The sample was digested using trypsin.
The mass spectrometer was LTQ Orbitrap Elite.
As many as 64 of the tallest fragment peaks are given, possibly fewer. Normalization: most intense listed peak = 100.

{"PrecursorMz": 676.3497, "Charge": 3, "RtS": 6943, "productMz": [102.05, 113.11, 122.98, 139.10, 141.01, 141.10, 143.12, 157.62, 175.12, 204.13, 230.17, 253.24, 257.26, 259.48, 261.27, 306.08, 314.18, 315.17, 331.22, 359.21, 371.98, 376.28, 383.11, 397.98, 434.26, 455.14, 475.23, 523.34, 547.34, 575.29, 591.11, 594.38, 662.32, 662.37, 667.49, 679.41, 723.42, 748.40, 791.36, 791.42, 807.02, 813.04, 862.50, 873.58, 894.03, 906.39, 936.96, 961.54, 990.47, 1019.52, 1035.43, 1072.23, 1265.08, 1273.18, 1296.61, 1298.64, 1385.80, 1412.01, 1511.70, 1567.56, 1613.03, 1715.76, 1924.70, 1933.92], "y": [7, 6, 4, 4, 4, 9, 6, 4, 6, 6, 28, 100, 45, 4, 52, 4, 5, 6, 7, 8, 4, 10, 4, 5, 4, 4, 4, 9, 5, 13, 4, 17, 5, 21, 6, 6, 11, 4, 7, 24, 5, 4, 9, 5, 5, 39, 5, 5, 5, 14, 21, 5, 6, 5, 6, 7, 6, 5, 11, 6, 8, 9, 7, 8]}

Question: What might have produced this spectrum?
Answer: [TMT6plex]-ETDSEDELREAFK[TMT6plex]
Match probability: 99%

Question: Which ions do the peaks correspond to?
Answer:
102.05	imm E
230.17	intact tag
331.22	a1+
359.21	b1+
376.28	y1+
523.34	y2+
575.29	b3+
594.38	y3+
662.32	b4+
723.42	y4+
791.36	b5+
862.50	y5-NH3+
906.39	b6+
1035.43	b7+

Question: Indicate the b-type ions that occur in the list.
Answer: b1, b3, b4, b5, b6 and b7.

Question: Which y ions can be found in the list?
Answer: y1, y2, y3 and y4.

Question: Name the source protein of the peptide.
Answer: Calmodulin-like protein 3 (MGAL_10B066646, A0A8B6C2M7), residues 80 to 92.